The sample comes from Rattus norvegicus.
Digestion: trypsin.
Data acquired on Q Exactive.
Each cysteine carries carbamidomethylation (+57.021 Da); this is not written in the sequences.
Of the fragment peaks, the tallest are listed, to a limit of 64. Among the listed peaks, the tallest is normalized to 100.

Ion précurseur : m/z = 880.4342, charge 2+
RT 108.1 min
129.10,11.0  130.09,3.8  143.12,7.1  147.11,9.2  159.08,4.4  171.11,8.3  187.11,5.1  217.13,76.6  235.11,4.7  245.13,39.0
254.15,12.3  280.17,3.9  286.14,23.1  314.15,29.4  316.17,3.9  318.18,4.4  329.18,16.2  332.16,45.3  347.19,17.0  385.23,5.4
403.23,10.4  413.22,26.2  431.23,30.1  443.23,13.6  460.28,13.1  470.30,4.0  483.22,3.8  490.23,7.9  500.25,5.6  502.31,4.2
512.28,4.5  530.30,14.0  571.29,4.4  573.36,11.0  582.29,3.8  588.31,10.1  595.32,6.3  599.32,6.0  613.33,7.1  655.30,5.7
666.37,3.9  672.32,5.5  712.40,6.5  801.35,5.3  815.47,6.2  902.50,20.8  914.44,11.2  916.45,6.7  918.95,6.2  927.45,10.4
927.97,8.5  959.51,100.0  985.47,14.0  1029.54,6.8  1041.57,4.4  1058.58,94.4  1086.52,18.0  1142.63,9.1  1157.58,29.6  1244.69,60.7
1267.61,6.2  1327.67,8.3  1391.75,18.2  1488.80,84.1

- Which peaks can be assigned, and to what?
    443.23 y4+
  672.32 y6+ +ND
  801.35 y7+ +E
  914.44 y8+ +L
  985.47 y9+ +A
  1086.52 y10+ +T
  1327.67 y13+ +GLA
  171.11 b2+ +IG
  286.14 b3+ +D
  490.23 b5+ +FG
  959.51 b10+
  143.12 a2+
  318.18 int. FGL

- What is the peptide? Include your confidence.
  IGDFGLATALENDGNPR
Posterior probability: 0.99

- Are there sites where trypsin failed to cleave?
  Missed sites: 0.

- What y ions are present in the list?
  y4, y6, y7, y8, y9, y10 and y13.

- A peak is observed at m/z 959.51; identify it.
  The ion b10+ accounts for m/z 959.51: the first 10 residues (IGDFGLATAL), charge 1+.

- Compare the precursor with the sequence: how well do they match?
  The error is +0.1 ppm relative to the theoretical m/z of 880.4341.